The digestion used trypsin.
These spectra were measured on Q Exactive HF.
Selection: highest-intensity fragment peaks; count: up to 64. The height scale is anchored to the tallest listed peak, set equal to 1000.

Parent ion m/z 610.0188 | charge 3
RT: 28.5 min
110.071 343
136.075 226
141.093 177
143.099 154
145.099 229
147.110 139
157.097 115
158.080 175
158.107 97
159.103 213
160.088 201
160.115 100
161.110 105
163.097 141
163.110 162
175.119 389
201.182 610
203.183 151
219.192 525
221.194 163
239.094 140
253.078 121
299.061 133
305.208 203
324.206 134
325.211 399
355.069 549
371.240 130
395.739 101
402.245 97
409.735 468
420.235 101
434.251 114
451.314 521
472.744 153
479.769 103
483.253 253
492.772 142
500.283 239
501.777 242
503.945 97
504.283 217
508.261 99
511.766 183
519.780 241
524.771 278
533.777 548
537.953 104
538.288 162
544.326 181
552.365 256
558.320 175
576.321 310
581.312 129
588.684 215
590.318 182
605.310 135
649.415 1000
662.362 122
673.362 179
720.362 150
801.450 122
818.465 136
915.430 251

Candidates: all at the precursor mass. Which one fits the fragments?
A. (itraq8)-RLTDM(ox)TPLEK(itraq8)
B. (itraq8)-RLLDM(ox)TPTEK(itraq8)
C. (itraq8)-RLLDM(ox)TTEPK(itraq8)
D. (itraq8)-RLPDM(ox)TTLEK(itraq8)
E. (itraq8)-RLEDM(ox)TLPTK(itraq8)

Selected: E, (itraq8)-RLEDM(ox)TLPTK(itraq8). The matched b and y ions number 3 for A, 1 for B, 2 for C, 1 for D and 9 for E.

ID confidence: 0.99
Fragment matches: {"y3": 649.42, "b6²⁺": 533.78, "y1": 451.31, "b4²⁺": 409.74, "y3²⁺": 325.21, "b6-H2O²⁺": 524.77, "y2": 552.37, "b5²⁺": 483.25, "p-CH4SO³⁺": 588.68, "intact tag": 305.21, "b7²⁺": 590.32, "b4": 818.47, "b7-H2O²⁺": 581.31}